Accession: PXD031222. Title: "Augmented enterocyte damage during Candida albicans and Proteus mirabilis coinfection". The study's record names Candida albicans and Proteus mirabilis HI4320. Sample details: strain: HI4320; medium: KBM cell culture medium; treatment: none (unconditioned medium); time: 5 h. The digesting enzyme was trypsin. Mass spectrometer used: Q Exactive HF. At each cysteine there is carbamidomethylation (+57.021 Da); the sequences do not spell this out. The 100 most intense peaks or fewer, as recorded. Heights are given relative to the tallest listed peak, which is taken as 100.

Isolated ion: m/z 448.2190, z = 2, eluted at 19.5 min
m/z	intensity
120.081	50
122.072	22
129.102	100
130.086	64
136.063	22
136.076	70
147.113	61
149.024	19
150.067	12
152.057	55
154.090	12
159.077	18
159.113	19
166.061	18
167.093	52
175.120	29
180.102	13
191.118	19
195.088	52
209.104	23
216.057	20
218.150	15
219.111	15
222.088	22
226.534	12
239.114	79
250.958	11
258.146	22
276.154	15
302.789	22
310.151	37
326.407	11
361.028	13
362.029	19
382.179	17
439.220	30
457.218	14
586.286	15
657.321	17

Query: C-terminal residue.
Residue: lysine (K).

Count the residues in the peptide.
Residue count: 7.

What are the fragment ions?
147.113	y1
276.154	y2
439.220	y3
586.286	y4
657.321	y5
239.114	b2
310.151	b3
457.218	b4
129.102	y1-18
130.086	y1-17
258.146	y2-18
191.118	int AF-28
209.104	int HA
219.111	int AF
382.179	int AFY
120.081	F immonium
136.076	Y immonium

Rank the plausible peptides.
THAFYEK (confidence 99%)

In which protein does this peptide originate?
Membrane protein (dedA, B4EZF6, Proteus mirabilis), residues 124 to 130.